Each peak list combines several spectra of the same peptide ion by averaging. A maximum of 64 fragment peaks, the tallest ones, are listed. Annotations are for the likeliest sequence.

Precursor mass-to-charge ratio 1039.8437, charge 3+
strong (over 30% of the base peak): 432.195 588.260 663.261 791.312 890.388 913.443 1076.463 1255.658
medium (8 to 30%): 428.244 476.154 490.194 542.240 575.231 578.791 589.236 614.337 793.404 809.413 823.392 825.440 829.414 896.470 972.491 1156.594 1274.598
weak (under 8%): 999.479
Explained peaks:
432.20,y3
663.26,y5
791.31,y6
890.39,y7
1076.46,y8
588.26,y9^2+
1274.60,y10
428.24,b5
825.44,b9
896.47,b10
1156.59,b12
1255.66,b13
Peptide candidates:
1) IGVGTPATQALM[+15.9949]VLDTGSDVVWVQC[+57.0215]APC[+57.0215]R (0.90)
Calculated monoisotopic mass: 3116.5093 Da | Bond coverage: 12 of 28 | Residues whose order the peaks leave open: I1-T5, P6-Q9, L11-M12, L14-D19, C25-A26, P27-R29

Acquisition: Species sampled: Zea mays. The method of fragmentation was CID.